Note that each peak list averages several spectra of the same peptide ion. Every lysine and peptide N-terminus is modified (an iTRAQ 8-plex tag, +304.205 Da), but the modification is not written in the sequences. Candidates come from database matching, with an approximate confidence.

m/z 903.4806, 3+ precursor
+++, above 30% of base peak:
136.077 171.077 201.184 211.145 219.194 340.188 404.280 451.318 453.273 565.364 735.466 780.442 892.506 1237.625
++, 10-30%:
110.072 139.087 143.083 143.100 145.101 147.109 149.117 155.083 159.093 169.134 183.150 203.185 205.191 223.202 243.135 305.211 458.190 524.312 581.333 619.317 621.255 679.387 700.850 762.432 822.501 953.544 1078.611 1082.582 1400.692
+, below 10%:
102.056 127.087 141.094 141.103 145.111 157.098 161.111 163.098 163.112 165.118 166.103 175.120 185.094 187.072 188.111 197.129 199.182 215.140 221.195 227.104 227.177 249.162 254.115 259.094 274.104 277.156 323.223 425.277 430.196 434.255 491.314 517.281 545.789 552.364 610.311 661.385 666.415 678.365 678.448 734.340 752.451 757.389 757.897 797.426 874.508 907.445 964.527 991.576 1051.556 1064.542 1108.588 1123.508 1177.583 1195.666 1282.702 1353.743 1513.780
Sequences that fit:
  VSSTTPSSGEYLLEMSGINK, very high, 99%
PTMs: only the fixed ones
Formula: C103[13C]14H194N28[15N]2O40S
Species: Escherichia coli
Stretches of unproven order: S3-T4, P6-S7
Explained peaks: 102.056: E immonium | 136.077: Y immonium | 274.104: int(SGE) | 305.211: intact tag | 404.280: b1 | 451.318: y1 | 458.190: int(PSSGE) | 491.314: b2 | 565.364: y2 | 621.255: int(PSSGEY) | 661.385: b4-H2O | 678.448: y3 | 679.387: b4 | 735.466: y4 | 752.451: a5 | 762.432: b5-H2O | 780.442: b5 | 822.501: y5 | 953.544: y6 | 964.527: b7 | 1051.556: b8 | 1082.582: y7 | 1108.588: b9 | 1195.666: y8 | 1237.625: b10 | 1400.692: b11 | 1513.780: b12

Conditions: Material from Escherichia coli was analysed. Fragment ions were generated by HCD.